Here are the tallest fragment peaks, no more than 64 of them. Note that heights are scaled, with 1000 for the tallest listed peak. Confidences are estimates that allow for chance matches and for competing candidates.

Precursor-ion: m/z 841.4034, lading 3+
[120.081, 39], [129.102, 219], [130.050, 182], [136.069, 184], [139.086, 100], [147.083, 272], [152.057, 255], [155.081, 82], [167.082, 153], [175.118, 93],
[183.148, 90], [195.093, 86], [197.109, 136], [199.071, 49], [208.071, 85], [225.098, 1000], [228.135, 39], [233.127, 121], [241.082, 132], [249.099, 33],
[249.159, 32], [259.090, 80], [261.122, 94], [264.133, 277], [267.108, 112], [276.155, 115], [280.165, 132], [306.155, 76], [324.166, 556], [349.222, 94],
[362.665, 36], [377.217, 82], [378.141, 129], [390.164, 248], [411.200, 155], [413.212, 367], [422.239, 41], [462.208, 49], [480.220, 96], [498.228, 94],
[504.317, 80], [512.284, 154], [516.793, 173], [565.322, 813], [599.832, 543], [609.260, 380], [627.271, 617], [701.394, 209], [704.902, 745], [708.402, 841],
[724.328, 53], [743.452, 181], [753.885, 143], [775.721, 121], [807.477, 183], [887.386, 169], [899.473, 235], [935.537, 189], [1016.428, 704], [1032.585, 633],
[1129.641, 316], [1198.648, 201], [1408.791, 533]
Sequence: SHVSSEPYEPIS(+79.97)PPQVPVVHEK (prob. 99%)
PTMs: phosphorylation on S12
Molecular formula: C110H169N28O38P
Theoretical neutral mass: 2521.1890 Da
Precursor error: -0.3 ppm
Share of listed intensity explained: 77%
From protein: Nuclear receptor corepressor 1 (NCOR1, O75376)
Taxon: Homo sapiens
Order not fixed by the main ion series: S1-H2, P10-S12, P17-V18, E21-K22
Ions assigned: 129.102 y1-H2O | 225.098 b2 | 228.135 QV internal | 233.127 PY-CO internal | 249.099 HE-H2O internal | 261.122 PY internal | 267.108 HE internal | 276.155 y2 | 306.155 b3-H2O | 324.166 b3 | 362.665 b7++ | 378.141 PIS(+79.97) internal | 390.164 EPY internal | 411.200 b4 | 413.212 y3 | 422.239 PPQV internal | 480.220 b5-H2O | 498.228 b5 | 512.284 y4 | 516.793 y9++ | 565.322 y10++ | 599.832 y11-H3PO4++ | 609.260 b6-H2O | 627.271 b6 | 704.902 y13-H3PO4++ | 708.402 y6 | 724.328 b7 | 753.885 y13++ | 807.477 y7 | 887.386 b8 | 899.473 y16-H3PO4++ | 935.537 y8 | 1016.428 b9 | 1032.585 y9 | 1129.641 y10 | 1198.648 y11-H3PO4 | 1408.791 y13-H3PO4

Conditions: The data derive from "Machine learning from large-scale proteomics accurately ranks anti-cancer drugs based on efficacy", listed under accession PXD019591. Sample organism: Homo sapiens. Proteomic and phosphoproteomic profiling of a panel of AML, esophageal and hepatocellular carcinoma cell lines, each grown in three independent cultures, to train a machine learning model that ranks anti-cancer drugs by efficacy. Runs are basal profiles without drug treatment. The protease used was trypsin. Analysis was carried out on Q Exactive Plus.